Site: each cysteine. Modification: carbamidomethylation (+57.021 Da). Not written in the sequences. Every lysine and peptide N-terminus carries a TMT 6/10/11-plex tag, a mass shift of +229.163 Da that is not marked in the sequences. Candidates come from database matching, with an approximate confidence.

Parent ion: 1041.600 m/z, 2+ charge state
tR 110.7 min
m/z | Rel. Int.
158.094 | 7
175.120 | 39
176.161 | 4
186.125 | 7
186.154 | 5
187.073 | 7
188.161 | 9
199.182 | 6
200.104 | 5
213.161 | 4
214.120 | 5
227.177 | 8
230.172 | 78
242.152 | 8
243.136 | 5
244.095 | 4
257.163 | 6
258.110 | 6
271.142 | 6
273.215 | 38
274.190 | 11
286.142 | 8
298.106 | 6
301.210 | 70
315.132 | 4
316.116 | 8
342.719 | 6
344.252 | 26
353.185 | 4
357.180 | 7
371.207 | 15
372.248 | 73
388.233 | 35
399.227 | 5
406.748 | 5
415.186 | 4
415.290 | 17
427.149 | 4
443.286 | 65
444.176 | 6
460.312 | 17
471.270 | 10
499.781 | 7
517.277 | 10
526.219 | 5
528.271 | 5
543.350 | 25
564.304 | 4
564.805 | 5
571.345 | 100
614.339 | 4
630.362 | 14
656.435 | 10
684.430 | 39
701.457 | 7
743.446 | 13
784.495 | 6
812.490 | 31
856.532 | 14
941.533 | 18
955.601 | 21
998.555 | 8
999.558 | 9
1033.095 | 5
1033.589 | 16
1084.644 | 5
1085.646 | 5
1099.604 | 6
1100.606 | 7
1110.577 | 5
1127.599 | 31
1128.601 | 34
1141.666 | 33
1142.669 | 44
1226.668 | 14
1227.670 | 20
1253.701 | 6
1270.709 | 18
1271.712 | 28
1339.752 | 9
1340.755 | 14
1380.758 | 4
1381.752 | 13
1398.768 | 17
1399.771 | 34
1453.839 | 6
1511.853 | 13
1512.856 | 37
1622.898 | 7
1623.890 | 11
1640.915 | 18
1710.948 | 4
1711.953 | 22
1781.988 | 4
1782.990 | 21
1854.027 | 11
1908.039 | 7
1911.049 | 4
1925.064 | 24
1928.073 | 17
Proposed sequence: AAAQLQEGEVLLLENVR - confident
Chemical formula: C88[13C]4H157N24[15N]O29 | Calculated mass: 2081.1684 Da | Backbone bonds with an ion: 16 of 16 | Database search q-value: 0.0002 | Source protein: Phosphoglycerate kinase (pgk, B8FXW2) | Neutral mass: 2081.185 Da
Interpreted peaks:
mz,ion
175.120,y1 +R
274.190,y2 +V
388.233,y3 +N
517.277,y4 +E
630.362,y5 +L
743.446,y6 +L
856.532,y7 +L
955.601,y8 +V
1084.644,y9 +E
1141.666,y10 +G
1270.709,y11 +E
1398.768,y12 +Q
1511.853,y13 +L
1710.948,y15 +AQ
1781.988,y16 +A
301.210,b1 +A
372.248,b2 +A
443.286,b3 +A
571.345,b4 +Q
684.430,b5 +L
812.490,b6 +Q
941.533,b7 +E
998.555,b8 +G
1127.599,b9 +E
1226.668,b10 +V
1339.752,b11 +L
158.094,y1-NH3
257.163,y2-NH3
371.207,y3-NH3
1380.758,y12-H2O
1381.752,y12-NH3
1622.898,y14-NH3
1110.577,b9-NH3
273.215,a1
344.252,a2
415.290,a3
543.350,a4
656.435,a5
784.495,a6
1099.604,a9
1033.095,p-NH3 2+
186.125,int. NV-CO
187.073,int. EG
199.182,int. LL-CO
200.104,int. AQ
213.161,int. VL
214.120,int. NV
227.177,int. LL
242.152,int. QL
243.136,int. LE
244.095,int. EN
258.110,int. QE
271.142,int. AAQ
286.142,int. GEV
298.106,int. EGE-H2O
315.132,int. QEG
316.116,int. EGE
357.180,int. LEN
399.227,int. GEVL
415.186,int. EGEV
444.176,int. QEGE
230.172,whole tag
999.558,b8 13C
1085.646,y9 13C
1100.606,a9 13C
1128.601,b9 13C
1142.669,y10 13C
1227.670,b10 13C
1340.755,b11 13C
1623.890,y14-NH3 13C

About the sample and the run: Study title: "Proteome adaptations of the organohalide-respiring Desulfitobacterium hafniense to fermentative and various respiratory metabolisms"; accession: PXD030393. Source organism: Desulfitobacterium hafniense DCB-2. Conditions of this sample: strain: DCB-2; material: cells; extract: OFF-Gel peptide fraction; fraction: 01. The sample was digested using trypsin. Setup: Orbitrap Fusion Lumos, HCD.